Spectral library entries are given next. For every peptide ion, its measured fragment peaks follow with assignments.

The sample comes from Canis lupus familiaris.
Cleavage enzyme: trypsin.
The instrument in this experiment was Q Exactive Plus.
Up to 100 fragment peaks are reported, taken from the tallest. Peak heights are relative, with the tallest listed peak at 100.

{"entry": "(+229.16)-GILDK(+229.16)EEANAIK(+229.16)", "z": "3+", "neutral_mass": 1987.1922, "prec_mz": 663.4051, "ions": {"100.104": 3, "101.071": 11, "102.056": [5, "imm E"], "105.066": 10, "110.072": 17, "115.087": 3, "120.081": 9, "133.043": 6, "136.076": 15, "157.133": 3, "173.149": 6, "175.119": 15, "175.157": 4, "176.160": 10, "181.061": 4, "183.149": 5, "186.153": 5, "188.160": 9, "216.098": 17, "217.133": 4, "230.170": [100, "tag ion"], "248.182": 4, "287.191": [11, "b1"], "301.245": 5, "315.259": 4, "317.202": 7, "329.239": 3, "331.219": 3, "343.253": 7, "345.199": 4, "372.280": [7, "a2"], "376.276": [56, "y1"], "379.162": 4, "386.260": 7, "400.277": [9, "b2"], "430.285": 5, "445.298": 4, "475.345": 6, "489.359": [10, "y2"], "491.304": 4, "493.325": [3, "b5^2"], "505.322": 4, "513.370": 4, "528.270": 4, "529.361": 4, "533.334": 3, "536.309": 3, "549.317": 3, "551.302": 8, "551.802": 8, "557.844": [6, "b6^2"], "560.397": [9, "y3"], "562.343": 3, "570.342": 13, "604.365": 3, "605.376": 4, "606.349": 3, "608.369": 4, "612.406": 4, "622.370": [11, "b7^2"], "628.386": [22, "b4"], "631.405": 4, "631.898": 36, "633.377": 3, "635.378": 3, "641.409": 3, "657.394": 4, "657.731": [8, "precursor-NH3^3"], "657.887": [6, "b8^2"], "658.390": [8, "b8^2 13C"], "669.420": 5, "674.438": [7, "y4"], "680.914": [16, "y8^2"], "700.913": 3, "714.907": [12, "b9^2"], "715.406": [13, "b9^2 13C"], "721.447": 3, "733.414": 4, "745.479": [7, "y5"], "748.440": 3, "750.425": [12, "b10^2"], "778.469": 3, "794.970": [4, "y10^2"], "798.453": [4, "b11-NH3^2"], "807.470": 4, "874.519": [4, "y6"], "880.022": 7, "906.559": 3, "907.029": 4, "907.529": 5, "915.544": 17, "916.041": 33, "918.534": 4, "998.557": 5, "1097.618": 5, "1167.645": 3, "1168.658": 8, "1169.663": 9, "1172.673": 5, "1673.933": 3}}
Assignment confidence: 99%

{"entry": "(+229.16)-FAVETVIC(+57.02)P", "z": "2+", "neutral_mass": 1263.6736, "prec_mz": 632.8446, "ions": {"102.055": [5, "imm E"], "103.055": 1, "110.072": 5, "115.033": 1, "116.017": 11, "116.071": [93, "y1"], "120.081": [17, "imm F"], "133.043": [76, "imm C(cam)"], "136.076": 2, "157.133": 3, "161.038": 2, "167.081": 2, "171.113": [1, "int. AV"], "173.128": [3, "int. TV-CO"], "176.159": 2, "179.048": 2, "183.113": [2, "int. TV-H2O"], "185.091": 1, "185.165": 2, "186.058": 4, "188.159": 2, "195.076": 5, "199.054": 2, "201.123": [3, "int. TV"], "213.069": 4, "213.087": 11, "214.053": 17, "230.170": [25, "tag ion"], "241.064": 6, "242.047": 6, "246.127": [5, "int. IC(+57.02)-CO"], "257.095": 4, "258.090": [42, "y2-H2O"], "259.073": 29, "265.131": 1, "267.129": 1, "274.122": [14, "int. IC(+57.02)"], "276.101": [54, "y2"], "284.124": 3, "312.156": 2, "321.693": 3, "338.698": 2, "349.243": [7, "a1"], "366.217": 2, "376.276": 7, "377.238": [21, "b1"], "380.216": 18, "383.193": 1, "389.223": 5, "408.134": 2, "410.133": 2, "415.752": 2, "416.196": 1, "420.279": [5, "a2"], "429.750": 4, "447.264": 1, "447.314": 2, "448.275": [37, "b2"], "505.318": 4, "519.350": [7, "a3"], "546.342": 2, "547.344": [41, "b3"], "561.354": 1, "639.333": 3, "642.377": 3, "648.391": [7, "a4"], "675.384": 4, "676.386": [58, "b4"], "726.365": 2, "731.425": 2, "733.409": 15, "749.438": [12, "a5"], "755.463": 1, "758.425": 3, "759.423": [53, "b5-H2O"], "776.435": 5, "777.434": [100, "b5"], "795.416": 1, "804.478": 2, "830.503": 3, "832.477": 5, "848.507": [14, "a6"], "857.477": 1, "858.492": [29, "b6-H2O"], "875.508": 4, "876.502": [64, "b6"], "961.589": [3, "a7"], "988.584": 2, "989.586": [22, "b7"], "1045.486": 1, "1046.486": 2, "1058.600": 2, "1121.611": 1, "1149.613": [2, "b8"]}}
Assignment confidence: 99%

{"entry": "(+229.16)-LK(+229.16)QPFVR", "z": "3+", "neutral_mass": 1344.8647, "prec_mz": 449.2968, "ions": {"101.071": [9, "imm Q"], "102.055": 11, "104.053": 4, "110.072": 43, "112.087": [11, "imm R-NH3"], "115.087": 8, "116.071": 13, "120.081": [37, "imm F"], "136.076": 12, "141.102": 16, "142.097": 4, "143.118": 4, "157.133": 3, "158.092": [16, "y1-NH3"], "159.092": 4, "159.133": 4, "167.055": 3, "169.052": 4, "169.097": 30, "169.133": 7, "171.112": 3, "173.149": 5, "175.119": [72, "y1"], "175.155": 6, "182.081": 4, "184.096": 5, "186.153": 3, "188.160": 8, "197.128": 4, "217.133": 12, "227.040": 4, "229.167": 5, "230.170": [100, "tag ion"], "232.140": 18, "245.128": 12, "248.180": 9, "251.150": 6, "257.160": [7, "y2-NH3"], "268.165": 4, "274.186": [4, "y2"], "301.207": 4, "313.243": 4, "315.258": [11, "a1"], "330.271": 5, "336.762": 6, "343.253": [17, "b1"], "350.760": [24, "b2^2"], "359.274": 7, "361.024": 12, "363.024": 17, "367.229": 3, "376.276": 35, "386.260": 5, "391.727": 4, "400.791": 18, "414.288": 5, "414.788": [64, "b3^2"], "427.782": 6, "441.782": 18, "443.621": [4, "precursor-NH3^3"], "443.955": [4, "precursor-NH3^3 13C"], "456.337": 5, "463.310": [8, "b4^2"], "465.248": 3, "473.332": 11, "477.323": 3, "486.324": 5, "490.320": 10, "491.320": 14, "501.278": [7, "y4-NH3"], "502.319": [11, "y6^2"], "505.307": 3, "507.318": 7, "518.310": [16, "y4"], "522.852": 28, "536.849": [29, "b5^2"], "547.858": 5, "558.858": 9, "572.386": 4, "585.865": 3, "586.378": [13, "b6^2"], "587.372": 6, "594.377": 16, "594.876": 47, "595.377": 65, "609.876": 4, "629.341": [3, "y5-NH3"], "646.365": [5, "y5"], "671.444": 4, "672.444": 4, "737.399": 3, "738.404": 6, "740.416": 6, "741.416": 7, "1015.610": 3, "1016.584": 3, "1029.617": 4, "1031.618": 10, "1033.619": 13, "1037.648": 7}}
Assignment confidence: 99%

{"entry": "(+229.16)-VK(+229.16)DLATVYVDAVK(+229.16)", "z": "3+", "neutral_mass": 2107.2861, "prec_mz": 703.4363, "ions": {"101.071": 4, "102.056": 4, "104.053": 8, "110.072": 10, "120.081": 15, "136.076": [44, "imm Y"], "159.092": 4, "171.112": [3, "int. AV"], "173.149": 7, "175.156": 5, "176.159": 7, "186.153": 4, "188.159": 7, "201.123": [4, "int. TV"], "215.103": [4, "int. VD"], "219.148": 3, "230.170": [100, "tag ion"], "235.144": [13, "int. VY-CO"], "248.181": 4, "263.138": [6, "int. VY"], "286.141": [4, "int. VDA"], "292.129": 4, "301.243": [5, "a1"], "313.246": 3, "329.239": [5, "b1"], "333.217": 5, "343.255": 3, "361.211": 12, "365.273": 4, "376.275": [75, "y1"], "378.166": [5, "int. YVD"], "400.763": 6, "401.265": [75, "b3^2"], "457.305": 3, "457.808": [20, "b4^2"], "460.280": 6, "473.330": 20, "475.343": [32, "y2"], "479.328": 7, "492.826": 4, "493.326": [41, "b5^2"], "521.838": 16, "529.852": 14, "534.343": 3, "534.844": [29, "b6-H2O^2"], "543.350": 6, "543.850": [72, "b6^2"], "546.381": [47, "y3"], "568.403": 4, "571.370": 6, "579.386": 17, "584.379": [19, "b7-H2O^2"], "591.333": 7, "592.887": 6, "593.384": [57, "b7^2"], "604.331": 7, "605.326": 4, "620.922": 8, "621.424": 15, "631.373": 4, "644.401": 4, "660.403": 3, "660.917": 7, "661.409": [57, "y4"], "673.444": 22, "674.916": [37, "b8^2"], "697.433": [6, "precursor-H2O^3"], "716.443": 4, "716.945": 14, "723.402": 5, "724.449": [11, "b9^2"], "751.399": 15, "760.476": [29, "y5"], "780.522": 4, "781.462": 3, "781.963": [24, "b10^2"], "785.472": 6, "792.423": 3, "801.521": [8, "b3"], "817.486": [6, "b11^2"], "823.534": 3, "864.486": 8, "865.489": 9, "866.480": 4, "914.604": [4, "b4"], "923.542": [28, "y6"], "925.425": 4, "974.107": 4, "974.606": 8, "976.095": 21, "985.648": [7, "b5"], "1022.603": [6, "y7"], "1045.532": 4, "1068.683": [4, "b6-H2O"], "1086.700": [9, "b6"], "1123.653": [5, "y8"], "1185.762": [6, "b7"], "1194.688": [4, "y9"], "1241.846": 6, "1307.786": [3, "y10"]}}
Assignment confidence: 99%

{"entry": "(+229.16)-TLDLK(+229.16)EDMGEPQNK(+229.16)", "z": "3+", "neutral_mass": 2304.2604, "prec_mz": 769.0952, "ions": {"101.072": [2, "imm Q"], "102.056": [3, "imm E"], "110.072": 19, "115.087": 3, "120.081": 8, "136.076": 6, "138.055": 4, "155.126": 3, "156.124": 3, "157.133": 2, "159.092": 4, "170.060": 3, "173.150": 7, "175.119": 4, "175.156": 7, "176.160": 12, "186.153": 4, "188.159": 6, "191.118": 3, "219.113": 7, "226.119": [7, "int. PQ"], "230.170": [100, "tag ion"], "248.181": 3, "287.192": 3, "303.223": [8, "a1"], "307.182": 2, "308.193": 5, "309.189": 7, "313.245": 2, "330.270": 3, "331.218": [15, "b1"], "340.160": [3, "int. PQN"], "348.157": 7, "358.175": 3, "358.219": [11, "y4^2"], "376.232": 3, "376.276": [29, "y1"], "416.309": [3, "a2"], "421.274": 2, "444.303": [6, "b2"], "477.324": 4, "489.361": 3, "490.317": [18, "y2"], "515.340": [4, "b5^2"], "515.831": 3, "523.343": 3, "557.308": 4, "558.313": 4, "559.329": [39, "b3"], "561.323": 3, "565.864": 3, "566.371": 3, "579.862": [7, "b6^2"], "601.355": [3, "y3-NH3"], "618.381": [7, "y3"], "631.399": 6, "636.878": 4, "637.374": [50, "b7^2"], "672.409": [5, "b4"], "689.438": 3, "702.897": [7, "b8^2"], "714.421": 2, "715.236": 2, "715.430": [57, "y4"], "731.404": [7, "b9^2"], "750.408": 3, "754.416": 4, "755.427": 4, "762.762": 2, "763.096": [7, "precursor-H2O^3"], "763.421": [17, "precursor-NH3^3"], "781.928": 10, "795.925": [22, "b10^2"], "844.465": [3, "y5"], "845.452": 3, "847.473": 4, "873.975": [12, "y11^2"], "874.473": [16, "y11^2 13C"], "901.497": [9, "y6"], "908.493": [2, "b12^2"], "908.981": 3, "931.492": [3, "y12^2"], "965.494": [4, "b13^2"], "965.990": [5, "b13^2 13C"], "974.515": 3, "988.034": [5, "y13^2"], "1032.535": [16, "y7"], "1038.558": 6, "1065.561": 6, "1073.584": 3, "1074.076": 12, "1074.578": 33, "1115.599": 3, "1147.566": [4, "y8"], "1273.738": [3, "b7"], "1276.593": [4, "y9"], "1277.622": 3, "1405.750": 3, "1433.706": 5, "1590.825": [5, "b10"]}}
Assignment confidence: 99%